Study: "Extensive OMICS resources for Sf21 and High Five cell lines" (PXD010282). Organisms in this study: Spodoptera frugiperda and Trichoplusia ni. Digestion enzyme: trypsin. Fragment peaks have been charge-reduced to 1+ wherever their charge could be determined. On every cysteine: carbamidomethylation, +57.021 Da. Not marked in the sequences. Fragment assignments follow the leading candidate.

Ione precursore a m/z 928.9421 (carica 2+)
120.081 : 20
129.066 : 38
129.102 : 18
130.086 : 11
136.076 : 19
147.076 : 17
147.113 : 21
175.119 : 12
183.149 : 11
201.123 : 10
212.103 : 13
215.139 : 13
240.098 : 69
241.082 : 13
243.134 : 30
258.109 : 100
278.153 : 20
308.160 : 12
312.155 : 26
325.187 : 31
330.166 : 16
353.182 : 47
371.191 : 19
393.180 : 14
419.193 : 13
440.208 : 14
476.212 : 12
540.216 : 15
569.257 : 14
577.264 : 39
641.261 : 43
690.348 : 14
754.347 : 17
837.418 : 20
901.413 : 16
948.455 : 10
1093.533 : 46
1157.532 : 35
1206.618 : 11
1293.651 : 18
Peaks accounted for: 147.113 [y1 +K]; 278.153 [y2 +M]; 393.180 [y3 +D]; 540.216 [y4 +M(ox)]; 641.261 [y5 +T]; 754.347 [y6 +I]; 901.413 [y7 +F]; 1157.532 [y10 +GAQ]; 258.109 [b2 +EQ]; 371.191 [b3 +I]; 129.102 [y1-H2O]; 130.086 [y1-NH3]; 577.264 [y5-CH4SO]; 690.348 [y6-CH4SO]; 837.418 [y7-CH4SO]; 1093.533 [y10-CH4SO]; 1206.618 [y11-CH4SO]; 1293.651 [y12-CH4SO]; 240.098 [b2-H2O]; 241.082 [b2-NH3]; 353.182 [b3-H2O]; 569.257 [b5-H2O]; 129.066 [internal GA]; 201.123 [internal SL]; 215.139 [internal IT]; 243.134 [internal IE]; 312.155 [internal IES-H2O]; 330.166 [internal IES]; 120.081 [immonium F]
Top candidate: EQIESLGAQFITM(ox)DMK [firm, 99%]
PTMs: oxidation on M13; Chemical formula: C79H129N19O28S2; Mass error: +0.0 ppm; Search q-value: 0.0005; Observed mass: 1855.870 Da